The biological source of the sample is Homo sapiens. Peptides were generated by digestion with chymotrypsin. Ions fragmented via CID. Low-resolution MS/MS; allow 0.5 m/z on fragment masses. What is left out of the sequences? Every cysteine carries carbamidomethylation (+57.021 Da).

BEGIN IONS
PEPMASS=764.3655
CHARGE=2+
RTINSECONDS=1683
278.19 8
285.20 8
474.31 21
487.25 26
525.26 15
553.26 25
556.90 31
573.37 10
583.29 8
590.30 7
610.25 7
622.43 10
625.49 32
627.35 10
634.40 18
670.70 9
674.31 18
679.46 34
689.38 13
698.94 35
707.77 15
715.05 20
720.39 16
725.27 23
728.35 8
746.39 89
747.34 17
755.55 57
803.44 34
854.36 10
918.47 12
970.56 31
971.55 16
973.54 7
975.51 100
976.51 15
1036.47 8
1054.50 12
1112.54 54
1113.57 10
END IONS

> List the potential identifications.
{"VANMHGDETVGREL": "very strong, 99%"}

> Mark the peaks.
975.51 → y9
755.55 → p-H2O(2+)
1112.54 → y10
698.94 → b13(2+)
803.44 → y7
679.46 → y12(2+)
556.90 → y10(2+)
553.26 → b5
725.27 → b7
474.31 → y4
715.05 → y13(2+)
634.40 → b12(2+)
674.31 → y6
976.51 → y9 isotope
525.26 → a5
1054.50 → b10
918.47 → y8
622.43 → y11(2+)
854.36 → b8
573.37 → y5
1113.57 → y10 isotope
1036.47 → b10-H2O
285.20 → b3
610.25 → b6